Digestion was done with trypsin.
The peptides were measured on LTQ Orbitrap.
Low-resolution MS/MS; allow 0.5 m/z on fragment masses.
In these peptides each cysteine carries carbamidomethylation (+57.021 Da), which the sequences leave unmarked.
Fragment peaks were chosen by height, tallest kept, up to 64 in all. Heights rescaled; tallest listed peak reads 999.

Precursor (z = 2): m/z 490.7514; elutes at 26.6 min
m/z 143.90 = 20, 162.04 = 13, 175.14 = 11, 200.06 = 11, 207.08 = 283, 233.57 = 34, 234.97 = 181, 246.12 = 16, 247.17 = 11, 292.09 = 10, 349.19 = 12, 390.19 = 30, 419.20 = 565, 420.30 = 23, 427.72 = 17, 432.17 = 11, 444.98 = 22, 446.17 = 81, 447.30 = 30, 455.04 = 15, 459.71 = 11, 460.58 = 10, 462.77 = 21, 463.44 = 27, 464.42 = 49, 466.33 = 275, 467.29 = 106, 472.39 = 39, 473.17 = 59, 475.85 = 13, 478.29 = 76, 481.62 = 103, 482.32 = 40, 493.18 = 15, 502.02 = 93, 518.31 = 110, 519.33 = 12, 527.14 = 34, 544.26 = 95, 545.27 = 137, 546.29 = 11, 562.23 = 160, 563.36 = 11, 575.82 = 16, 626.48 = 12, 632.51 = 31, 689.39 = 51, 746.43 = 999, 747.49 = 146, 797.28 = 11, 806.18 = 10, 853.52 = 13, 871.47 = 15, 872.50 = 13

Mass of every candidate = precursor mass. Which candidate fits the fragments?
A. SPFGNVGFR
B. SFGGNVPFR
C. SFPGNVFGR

B (SFGGNVPFR). Match counts for b and y ions: 4 for A, 13 for B and 6 for C.

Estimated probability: 99%
Explained peaks:
207.08  a2
234.97  b2
419.20  y3
420.30  y3 M+1
446.17  b5-NH3
481.62  precursor-H2O 2+
518.31  y4
519.33  y4 M+1
544.26  b6-H2O
545.27  b6-NH3
546.29  b6-NH3 M+1
562.23  b6
563.36  b6 M+1
689.39  y6
746.43  y7
747.49  y7 M+1